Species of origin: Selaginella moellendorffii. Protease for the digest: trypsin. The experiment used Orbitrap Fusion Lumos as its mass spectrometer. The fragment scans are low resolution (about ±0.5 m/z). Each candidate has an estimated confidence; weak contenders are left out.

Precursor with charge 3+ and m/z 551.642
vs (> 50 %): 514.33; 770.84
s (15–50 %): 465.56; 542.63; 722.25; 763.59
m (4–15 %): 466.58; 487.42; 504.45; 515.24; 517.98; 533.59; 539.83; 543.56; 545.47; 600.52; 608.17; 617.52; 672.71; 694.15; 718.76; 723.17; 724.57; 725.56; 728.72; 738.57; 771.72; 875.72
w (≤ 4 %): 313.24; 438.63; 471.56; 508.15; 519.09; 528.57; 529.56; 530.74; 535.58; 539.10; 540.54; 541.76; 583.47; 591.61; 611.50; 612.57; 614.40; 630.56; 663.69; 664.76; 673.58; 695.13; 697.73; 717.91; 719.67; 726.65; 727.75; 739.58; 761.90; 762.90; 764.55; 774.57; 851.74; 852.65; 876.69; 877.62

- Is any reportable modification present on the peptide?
  No, none.

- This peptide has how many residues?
  Residue count: 15.

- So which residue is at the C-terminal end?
  It is lysine (K).

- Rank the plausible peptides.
  IPVEIGDSPDKEILK (highly likely, 95%)

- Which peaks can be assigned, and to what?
  630.56 y5+; 465.56 y8++; 608.17 y11++; 672.71 y12++; 722.25 y13++; 770.84 y14++; 514.33 y14+++; 724.57 b7+; 542.63 y10-H2O++ or y10-NH3++; 725.56 b7+ M+1

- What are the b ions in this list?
  b7.

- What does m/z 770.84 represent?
  m/z 770.84: y14++, the last 14 residues (PVEIGDSPDKEILK), charge 2+.